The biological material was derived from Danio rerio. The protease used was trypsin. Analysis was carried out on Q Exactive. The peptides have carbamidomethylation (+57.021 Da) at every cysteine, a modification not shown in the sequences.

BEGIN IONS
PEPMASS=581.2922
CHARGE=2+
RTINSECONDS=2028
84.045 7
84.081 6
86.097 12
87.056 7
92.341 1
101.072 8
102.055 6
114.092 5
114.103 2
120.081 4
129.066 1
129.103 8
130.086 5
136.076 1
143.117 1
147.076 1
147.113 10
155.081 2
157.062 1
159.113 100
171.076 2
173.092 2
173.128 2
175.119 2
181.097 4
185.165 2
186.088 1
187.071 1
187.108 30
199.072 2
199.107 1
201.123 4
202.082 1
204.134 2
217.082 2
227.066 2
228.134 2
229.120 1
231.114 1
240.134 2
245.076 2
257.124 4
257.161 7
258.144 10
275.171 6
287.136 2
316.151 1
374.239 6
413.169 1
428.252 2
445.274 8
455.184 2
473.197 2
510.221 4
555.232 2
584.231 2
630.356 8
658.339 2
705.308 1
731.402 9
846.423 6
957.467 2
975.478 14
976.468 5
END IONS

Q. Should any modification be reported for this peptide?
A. No, nothing to report.

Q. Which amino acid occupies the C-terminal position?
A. K, lysine.

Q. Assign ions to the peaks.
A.
| m/z | ion |
|---|---|
| 147.113 | y1 +K |
| 275.171 | y2 +Q |
| 374.239 | y3 +V |
| 445.274 | y4 +A |
| 630.356 | y6 +GQ |
| 731.402 | y7 +T |
| 846.423 | y8 +D |
| 975.478 | y9 +E |
| 187.108 | b2 +SV |
| 316.151 | b3 +E |
| 129.103 | y1-H2O |
| 130.086 | y1-NH3 |
| 257.161 | y2-H2O |
| 258.144 | y2-NH3 |
| 428.252 | y4-NH3 |
| 957.467 | y9-H2O |
| 413.169 | b4-H2O |
| 159.113 | a2 |
| 186.088 | int. GQ |
| 199.072 | int. DT-H2O |
| 201.123 | int. VE-CO |
| 217.082 | int. DT |
| 227.066 | int. ED-H2O |
| 228.134 | int. VQ |
| 229.120 | int. VE |
| 245.076 | int. ED |
| 257.124 | int. GQA |
| 287.136 | int. TGQ |
| 84.045 | Imm-E-H2O |
| 84.081 | Imm-K-NH3 |
| 101.072 | Imm-Q |
| 102.055 | Imm-E |

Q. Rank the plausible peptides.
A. SVEDTGQAVQK
Probability: 99%

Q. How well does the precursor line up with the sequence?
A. The m/z should be 581.2909 in theory, so the error is +2.2 ppm.